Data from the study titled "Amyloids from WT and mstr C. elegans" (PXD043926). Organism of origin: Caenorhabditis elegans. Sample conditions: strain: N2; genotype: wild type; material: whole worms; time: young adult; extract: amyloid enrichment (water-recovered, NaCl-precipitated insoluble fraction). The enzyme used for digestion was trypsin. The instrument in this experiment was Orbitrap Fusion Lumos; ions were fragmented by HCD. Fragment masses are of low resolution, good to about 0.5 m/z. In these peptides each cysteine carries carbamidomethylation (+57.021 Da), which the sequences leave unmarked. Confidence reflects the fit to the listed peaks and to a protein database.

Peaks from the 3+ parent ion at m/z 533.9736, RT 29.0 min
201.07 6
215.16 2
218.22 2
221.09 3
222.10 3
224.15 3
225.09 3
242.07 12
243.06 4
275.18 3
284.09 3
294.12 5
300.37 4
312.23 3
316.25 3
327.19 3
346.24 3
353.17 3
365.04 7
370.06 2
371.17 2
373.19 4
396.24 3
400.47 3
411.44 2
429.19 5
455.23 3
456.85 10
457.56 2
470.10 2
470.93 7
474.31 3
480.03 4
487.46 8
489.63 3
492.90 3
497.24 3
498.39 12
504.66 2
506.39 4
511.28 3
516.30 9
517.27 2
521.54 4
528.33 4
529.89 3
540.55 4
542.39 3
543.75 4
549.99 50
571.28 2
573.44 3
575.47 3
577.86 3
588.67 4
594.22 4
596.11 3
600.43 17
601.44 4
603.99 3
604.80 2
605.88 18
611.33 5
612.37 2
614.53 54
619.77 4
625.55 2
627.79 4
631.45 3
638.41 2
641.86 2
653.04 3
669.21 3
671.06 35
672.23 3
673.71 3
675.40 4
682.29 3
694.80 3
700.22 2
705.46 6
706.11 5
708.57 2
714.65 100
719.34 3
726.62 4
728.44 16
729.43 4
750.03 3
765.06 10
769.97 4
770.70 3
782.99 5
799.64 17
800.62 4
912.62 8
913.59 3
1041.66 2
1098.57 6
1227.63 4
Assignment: ATSLEGELAKLNVVR
Conf.: very strong, 99%
Molecular formula: C69H122N20O23
Calculated mass: 1598.8992 Da
Cleavages seen: 10 of 14
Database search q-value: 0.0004
Protein match: Nematode cuticle collagen N-terminal domain-containing protein (col-181, Q23150)
Protein positions: 110-124
Marked peaks:
- b3-H2O, 242.07
- y8++, 456.85
- y4, 487.46
- y10++, 549.99
- y5, 600.43
- y5 iso1, 601.44
- y11++ or b12++, 614.53
- y12++, 671.06
- y13++, 714.65
- y6, 728.44
- y6 iso1, 729.43
- y14++, 765.06
- y7, 799.64
- y7 iso1, 800.62
- y8, 912.62
- y8 iso1, 913.59
- y9, 1041.66